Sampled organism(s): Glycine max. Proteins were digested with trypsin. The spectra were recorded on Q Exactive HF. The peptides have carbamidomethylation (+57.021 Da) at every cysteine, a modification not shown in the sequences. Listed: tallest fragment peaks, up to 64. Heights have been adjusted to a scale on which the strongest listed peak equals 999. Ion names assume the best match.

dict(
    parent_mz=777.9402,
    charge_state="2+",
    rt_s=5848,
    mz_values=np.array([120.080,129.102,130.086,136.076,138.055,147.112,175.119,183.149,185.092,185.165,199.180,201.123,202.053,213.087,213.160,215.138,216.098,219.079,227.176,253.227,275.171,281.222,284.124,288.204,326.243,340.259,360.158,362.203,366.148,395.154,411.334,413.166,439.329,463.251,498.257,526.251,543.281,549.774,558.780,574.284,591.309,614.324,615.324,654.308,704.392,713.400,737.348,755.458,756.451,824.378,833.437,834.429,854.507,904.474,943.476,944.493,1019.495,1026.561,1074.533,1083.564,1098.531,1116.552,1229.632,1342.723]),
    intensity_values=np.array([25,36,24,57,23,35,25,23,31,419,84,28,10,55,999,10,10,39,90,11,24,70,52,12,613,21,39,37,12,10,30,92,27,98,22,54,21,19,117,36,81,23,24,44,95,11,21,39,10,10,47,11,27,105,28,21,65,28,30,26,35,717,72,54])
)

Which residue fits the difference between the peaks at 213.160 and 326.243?
The separation is 113.083, consistent with leucine or isoleucine (L/I) at residue mass 113.084.

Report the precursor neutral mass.
1553.866 Da, the result of (m/z minus 1.00728) times 2.

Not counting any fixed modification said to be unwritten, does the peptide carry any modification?
No reportable modification.

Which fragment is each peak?
147.112: y1+ +K, 275.171: y3+ +GA, 362.203: y4+ +S, 463.251: y5+ +T, 591.309: y6+ +Q, 704.392: y7+ +L, 833.437: y8+ +E, 904.474: y9+ +A, 1019.495: y10+ +D, 1116.552: y11+ +P, 558.780: y11++, 1229.632: y12+ +L, 615.324: y12++, 1342.723: y13+ +L, 213.160: b2+ +VI, 326.243: b3+ +L, 439.329: b4+ +L, 129.102: y1-H2O+, 130.086: y1-NH3+, 201.123: y2-NH3+, 574.284: y6-NH3+, 549.774: y11-H2O++, 185.165: a2+, 411.334: a4+, 185.092: int(PD-CO), 199.180: int(IL-CO), 213.087: int(PD), 216.098: int(SGA), 227.176: int(IL), 284.124: int(PDA), 340.259: int(ILL), 413.166: int(PDAE), 526.251: int(PDAEL), 654.308: int(PDAELQ)

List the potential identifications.
VILLPDAELQTSGAK
Estimated confidence: 0.99

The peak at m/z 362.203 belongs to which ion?
What appears at m/z 362.203 is y4+, namely the last 4 residues (SGAK), charge 1+.

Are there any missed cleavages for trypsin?
Missed sites: 0.

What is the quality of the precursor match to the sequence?
With a calculated m/z of 777.9405, the error comes to -0.4 ppm.